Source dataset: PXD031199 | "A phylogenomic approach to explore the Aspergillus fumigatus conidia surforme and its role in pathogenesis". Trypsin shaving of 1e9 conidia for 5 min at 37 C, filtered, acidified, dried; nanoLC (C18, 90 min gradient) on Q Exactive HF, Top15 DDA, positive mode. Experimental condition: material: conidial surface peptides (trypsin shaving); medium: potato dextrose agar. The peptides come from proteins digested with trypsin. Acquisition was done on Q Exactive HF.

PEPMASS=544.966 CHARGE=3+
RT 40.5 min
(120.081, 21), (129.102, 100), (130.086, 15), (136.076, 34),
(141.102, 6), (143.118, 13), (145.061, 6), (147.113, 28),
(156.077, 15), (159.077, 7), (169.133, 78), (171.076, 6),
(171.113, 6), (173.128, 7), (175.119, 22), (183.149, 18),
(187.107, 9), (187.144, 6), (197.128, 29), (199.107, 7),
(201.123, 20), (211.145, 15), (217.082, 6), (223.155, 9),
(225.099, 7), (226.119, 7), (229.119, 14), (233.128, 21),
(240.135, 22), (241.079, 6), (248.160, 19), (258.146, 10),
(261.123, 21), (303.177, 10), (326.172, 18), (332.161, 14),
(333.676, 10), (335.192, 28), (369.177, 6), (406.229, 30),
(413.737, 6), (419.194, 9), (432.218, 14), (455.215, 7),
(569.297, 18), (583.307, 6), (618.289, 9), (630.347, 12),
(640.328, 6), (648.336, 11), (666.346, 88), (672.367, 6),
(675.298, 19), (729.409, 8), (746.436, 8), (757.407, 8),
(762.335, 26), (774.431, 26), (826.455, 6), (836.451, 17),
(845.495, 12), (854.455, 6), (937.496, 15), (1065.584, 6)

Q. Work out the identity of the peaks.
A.
147.113 → y1
248.160 → y2
335.192 → y3
406.229 → y4
569.297 → y5
666.346 → y6
333.676 → y6(2+)
836.451 → y8
937.496 → y9
1065.584 → y10
211.145 → b2
854.455 → b8
129.102 → y1-18
130.086 → y1-17
648.336 → y6-18
183.149 → a2
326.172 → PVE internal
332.161 → PYA internal
419.194 → PYAS internal
455.215 → PVEE internal
583.307 → PVEEK internal
136.076 → immonium Y

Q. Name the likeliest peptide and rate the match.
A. LPVEEKTGLPYASTK (very strong, 99%)

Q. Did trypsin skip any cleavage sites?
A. 1, namely after K6.

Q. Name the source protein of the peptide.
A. Peptidase M20 dimerisation domain-containing protein (Aud_004531, A0A8E0QPJ8, Aspergillus udagawae), residues 88 to 102 (other genes whose proteins hold it: 7).